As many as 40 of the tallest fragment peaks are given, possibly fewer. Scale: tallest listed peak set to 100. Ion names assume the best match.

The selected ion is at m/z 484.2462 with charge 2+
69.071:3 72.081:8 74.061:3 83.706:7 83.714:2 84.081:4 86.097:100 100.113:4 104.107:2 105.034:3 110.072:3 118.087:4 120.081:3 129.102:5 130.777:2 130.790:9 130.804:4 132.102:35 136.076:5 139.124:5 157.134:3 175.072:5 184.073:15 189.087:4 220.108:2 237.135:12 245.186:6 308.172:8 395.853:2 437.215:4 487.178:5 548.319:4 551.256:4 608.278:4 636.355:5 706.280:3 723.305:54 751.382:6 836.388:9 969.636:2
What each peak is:
86.097: immonium L/I
723.305: b7
132.102: y1
237.135: b2
836.388: b8
308.172: b3
72.081: immonium V
245.186: y2
437.215: b4
551.256: b5
608.278: b6
110.072: immonium H
706.280: b7-NH3
ID: VHAENGDII [60%] / VHAENGDLI [35%]
Neutral mass: 966.478 Da

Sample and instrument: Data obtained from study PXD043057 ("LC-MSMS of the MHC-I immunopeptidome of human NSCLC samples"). The analysed material came from Homo sapiens. Sample conditions: material: lung tumor tissue; clinical group: non-small cell lung carcinoma; extract: MHC class I immunoprecipitation (W6/32), eluted peptides. Take into account that no protease digestion was applied to these peptides. The experiment used orbitrap as its mass spectrometer.